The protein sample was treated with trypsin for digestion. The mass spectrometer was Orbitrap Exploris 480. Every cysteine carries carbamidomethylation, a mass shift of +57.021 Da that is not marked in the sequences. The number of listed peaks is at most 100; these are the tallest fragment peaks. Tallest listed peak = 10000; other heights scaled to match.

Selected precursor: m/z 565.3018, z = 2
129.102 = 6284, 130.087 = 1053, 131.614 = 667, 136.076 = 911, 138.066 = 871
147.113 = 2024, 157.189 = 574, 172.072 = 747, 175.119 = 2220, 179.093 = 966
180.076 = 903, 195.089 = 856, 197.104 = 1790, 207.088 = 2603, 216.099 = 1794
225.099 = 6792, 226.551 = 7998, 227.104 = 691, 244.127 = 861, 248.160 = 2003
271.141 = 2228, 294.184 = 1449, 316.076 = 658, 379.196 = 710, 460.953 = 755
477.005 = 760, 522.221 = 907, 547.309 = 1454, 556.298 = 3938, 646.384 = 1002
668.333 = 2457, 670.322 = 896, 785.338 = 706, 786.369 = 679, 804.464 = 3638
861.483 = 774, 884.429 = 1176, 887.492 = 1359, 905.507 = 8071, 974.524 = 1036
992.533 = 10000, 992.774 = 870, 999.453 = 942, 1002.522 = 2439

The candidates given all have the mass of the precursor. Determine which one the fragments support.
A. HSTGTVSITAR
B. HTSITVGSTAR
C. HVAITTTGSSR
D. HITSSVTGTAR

Choice A (HSTGTVSITAR). How many b and y ions match? 7 for A, 3 for B, 2 for C and 2 for D.

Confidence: 99%
Labelled peaks:
ion	m/z
y1	175.119
y6	646.384
y8	804.464
y9	905.507
y10	992.533
b2	225.099
b7	670.322
y9-H2O	887.492
y10-H2O	974.524
b2-H2O	207.088
a2	197.104
parent-H2O 2+	556.298